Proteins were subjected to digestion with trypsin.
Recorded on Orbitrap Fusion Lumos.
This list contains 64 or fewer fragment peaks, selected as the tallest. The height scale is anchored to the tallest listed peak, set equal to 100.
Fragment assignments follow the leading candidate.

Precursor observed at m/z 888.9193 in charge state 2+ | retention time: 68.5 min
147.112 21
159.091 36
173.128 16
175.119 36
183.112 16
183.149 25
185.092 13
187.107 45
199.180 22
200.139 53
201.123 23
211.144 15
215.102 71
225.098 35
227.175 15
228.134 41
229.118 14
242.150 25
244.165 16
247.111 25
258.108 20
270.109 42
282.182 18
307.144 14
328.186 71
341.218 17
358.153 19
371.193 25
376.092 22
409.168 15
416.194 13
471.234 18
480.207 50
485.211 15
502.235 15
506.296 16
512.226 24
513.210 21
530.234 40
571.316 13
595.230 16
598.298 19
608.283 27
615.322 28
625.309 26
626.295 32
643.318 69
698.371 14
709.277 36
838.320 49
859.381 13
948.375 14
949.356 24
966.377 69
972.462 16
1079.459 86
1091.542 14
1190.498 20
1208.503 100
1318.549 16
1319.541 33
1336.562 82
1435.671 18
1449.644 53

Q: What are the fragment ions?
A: y1 175.119, y3 409.168, y4 480.207, y5 595.230, y6 709.277, y7 838.320, y8 966.377, y9 1079.459, y10 1208.503, y11 1336.562, y12 1449.644, b2 215.102, b3 328.186, b6 698.371, y8-NH3 949.356, y10-H2O 1190.498, y11-H2O 1318.549, y11-NH3 1319.541, a2 187.107, int. IL-CO 199.180, int. IL 227.175, int. LQ 242.150, int. QE 258.108, int. LQE 371.193

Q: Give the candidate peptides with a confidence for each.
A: DVILQELQENDACMR
P(correct): 99%
Other candidates: n/a

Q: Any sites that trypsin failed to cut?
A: No, none.

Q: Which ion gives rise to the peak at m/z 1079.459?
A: That peak, m/z 1079.459, is y9: the last 9 residues (LQENDACMR), charge 1+.

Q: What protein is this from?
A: Cytochrome b-c1 complex subunit 1, mitochondrial (LOC113917309, A0A6J2CDW2), residues 167 to 181.